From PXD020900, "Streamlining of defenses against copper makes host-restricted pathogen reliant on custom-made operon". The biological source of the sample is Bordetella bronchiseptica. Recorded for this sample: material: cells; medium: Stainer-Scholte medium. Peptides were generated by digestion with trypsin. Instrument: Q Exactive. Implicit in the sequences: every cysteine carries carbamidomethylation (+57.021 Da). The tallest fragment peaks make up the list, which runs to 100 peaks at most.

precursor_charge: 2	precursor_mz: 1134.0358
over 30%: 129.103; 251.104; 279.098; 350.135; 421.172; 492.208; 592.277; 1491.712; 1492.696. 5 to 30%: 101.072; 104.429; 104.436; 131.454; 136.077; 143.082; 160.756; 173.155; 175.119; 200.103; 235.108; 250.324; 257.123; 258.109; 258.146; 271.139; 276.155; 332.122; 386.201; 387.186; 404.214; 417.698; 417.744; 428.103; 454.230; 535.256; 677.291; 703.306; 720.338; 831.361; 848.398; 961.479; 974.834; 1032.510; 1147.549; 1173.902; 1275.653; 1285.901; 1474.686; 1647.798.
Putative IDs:
1) DYAAAQGVSEKDALQQGMQEK (99%)
Modified residues: none
Molecular formula: C94H151N27O36S
Error: +1.5 ppm
Matched intensity: 80%
Bonds covered: 16 of 20
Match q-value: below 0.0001
Protein: Phosphomethylpyrimidine synthase (thiC, Q7WQM6)
Residues: 602-622
Stretches of unproven order: D1-Y2, S9-K11, E20-K21
Interpreted peaks: 101.072 [Imm-Q], 129.103 [y1-H2O], 136.077 [Imm-Y], 143.082 [int AA], 200.103 [int AQ], 235.108 [int YA], 251.104 [a2], 257.123 [int QQ], 258.109 [int QE], 258.146 [y2-H2O], 271.139 [int AAQ], 276.155 [y2], 279.098 [b2], 332.122 [b3-H2O], 350.135 [b3], 386.201 [y3-H2O], 387.186 [y3-NH3], 404.214 [y3], 421.172 [b4], 492.208 [b5], 535.256 [y4], 592.277 [y5], 677.291 [b7], 703.306 [y6-NH3], 720.338 [y6], 831.361 [y7-NH3], 848.398 [y7], 961.479 [y8], 1032.510 [y9], 1147.549 [y10], 1474.686 [y13-NH3], 1491.712 [y13], 1647.798 [y15]